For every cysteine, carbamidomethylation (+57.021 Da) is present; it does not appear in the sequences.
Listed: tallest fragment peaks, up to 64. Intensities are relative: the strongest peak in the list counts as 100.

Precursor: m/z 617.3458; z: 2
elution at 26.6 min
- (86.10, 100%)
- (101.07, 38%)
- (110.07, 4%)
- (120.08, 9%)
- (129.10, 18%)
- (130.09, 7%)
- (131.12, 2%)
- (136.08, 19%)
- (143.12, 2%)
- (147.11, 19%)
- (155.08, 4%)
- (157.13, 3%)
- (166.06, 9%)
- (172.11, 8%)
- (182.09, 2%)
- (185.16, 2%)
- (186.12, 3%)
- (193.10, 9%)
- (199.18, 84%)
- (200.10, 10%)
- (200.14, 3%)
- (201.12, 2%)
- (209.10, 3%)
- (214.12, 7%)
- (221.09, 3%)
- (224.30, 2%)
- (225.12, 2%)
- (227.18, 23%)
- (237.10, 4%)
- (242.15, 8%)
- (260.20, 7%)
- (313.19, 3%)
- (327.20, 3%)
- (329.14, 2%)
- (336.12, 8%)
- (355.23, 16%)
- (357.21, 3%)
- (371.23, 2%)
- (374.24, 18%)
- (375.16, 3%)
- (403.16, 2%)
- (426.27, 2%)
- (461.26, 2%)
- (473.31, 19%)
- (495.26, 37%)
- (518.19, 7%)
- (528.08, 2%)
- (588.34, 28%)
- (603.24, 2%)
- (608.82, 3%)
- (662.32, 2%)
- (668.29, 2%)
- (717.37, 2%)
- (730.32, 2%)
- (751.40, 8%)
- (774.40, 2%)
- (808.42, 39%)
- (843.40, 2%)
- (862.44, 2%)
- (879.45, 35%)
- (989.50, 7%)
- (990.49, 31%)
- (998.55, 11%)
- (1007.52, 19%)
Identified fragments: {"147.11": "y1+", "260.20": "y2+", "374.24": "y3+", "473.31": "y4+", "588.34": "y5+", "751.40": "y6+", "808.42": "y7+", "879.45": "y8+", "1007.52": "y9+", "227.18": "b2+", "355.23": "b3+", "426.27": "b4+", "129.10": "y1-H2O+", "130.09": "y1-NH3+", "357.21": "y3-NH3+", "989.50": "y9-H2O+", "990.49": "y9-NH3+", "495.26": "y9-H2O++", "199.18": "a2+", "172.11": "int(QA-CO)", "186.12": "int(VN-CO)", "193.10": "int(GY-CO)", "200.10": "int(QA)", "214.12": "int(VN)", "221.09": "int(GY)", "242.15": "int(IQ)", "313.19": "int(IQA)", "327.20": "int(VNI)", "329.14": "int(DVN)", "336.12": "int(GYD)", "86.10": "immonium L/I", "101.07": "immonium Q", "136.08": "immonium Y"}
Sequence: LIQAGYDVNIK
Est. probability: 0.99
Other possibilities: none found
Elemental formula: C56H92N14O17
Theoretical neutral mass: 1232.6765 Da
Share of listed intensity explained: 87%
Backbone bonds with an ion: 9 of 10
From protein: Protein phosphatase 1 regulatory subunit 12A (PPP1R12A, O14974)
Position in protein: 218-228
Precursor neutral mass: 1232.677 Da
Residues whose order the peaks leave open: none

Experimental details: organism=Homo sapiens. Sample conditions: run type: fraction series; strain: MHCC97H; material: cells; health: hepatocellular carcinoma; method: Q Exactive, data-dependent LC-MS/MS; fraction: fraction 7. Fragmentation was done with HCD.